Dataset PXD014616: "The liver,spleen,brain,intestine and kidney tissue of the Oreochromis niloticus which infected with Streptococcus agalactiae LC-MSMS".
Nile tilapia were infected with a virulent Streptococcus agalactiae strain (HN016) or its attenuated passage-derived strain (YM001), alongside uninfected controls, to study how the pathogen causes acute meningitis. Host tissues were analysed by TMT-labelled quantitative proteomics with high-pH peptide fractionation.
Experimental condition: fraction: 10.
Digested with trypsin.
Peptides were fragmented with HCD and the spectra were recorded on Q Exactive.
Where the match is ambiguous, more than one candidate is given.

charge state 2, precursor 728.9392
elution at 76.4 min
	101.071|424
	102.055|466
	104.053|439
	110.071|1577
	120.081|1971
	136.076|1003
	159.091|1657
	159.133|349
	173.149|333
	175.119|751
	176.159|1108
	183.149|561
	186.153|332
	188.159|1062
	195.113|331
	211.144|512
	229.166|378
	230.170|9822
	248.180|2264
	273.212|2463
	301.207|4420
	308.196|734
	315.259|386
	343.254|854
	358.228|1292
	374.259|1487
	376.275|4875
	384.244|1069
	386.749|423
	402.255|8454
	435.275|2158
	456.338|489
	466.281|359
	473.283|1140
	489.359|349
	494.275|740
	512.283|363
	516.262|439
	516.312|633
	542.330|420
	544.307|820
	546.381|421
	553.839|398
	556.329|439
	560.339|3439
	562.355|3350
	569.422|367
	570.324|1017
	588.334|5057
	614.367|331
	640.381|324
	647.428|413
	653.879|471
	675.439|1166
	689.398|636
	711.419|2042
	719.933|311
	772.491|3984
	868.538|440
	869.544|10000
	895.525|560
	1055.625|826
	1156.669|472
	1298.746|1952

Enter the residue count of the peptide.
8 amino acid residues.

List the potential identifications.
[+229.1629]-ATWPPLWK[+229.1629]
Conf.: 99%
Runners-up: none

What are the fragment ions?
y5: 869.544
whole tag: 230.170
b2: 402.255
b3: 588.334
y1: 376.275
b1: 301.207
y4: 772.491
a3: 560.339
y2: 562.355
a1: 273.212
y5++: 435.275
immonium W: 159.091
a2: 374.259
y3: 675.439
b2-H2O: 384.244
b3-H2O: 570.324
y6: 1055.625
WPPL internal: 494.275
PPL internal: 308.196
PL-CO internal: 183.149
b6: 895.525
PL internal: 211.144
y7: 1156.669
y4++: 386.749
PP internal: 195.113
precursor-H2O++: 719.933

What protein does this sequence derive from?
Glutathione S-transferase rho (LOC102075633, A0A669E3P7), residues 212 to 219.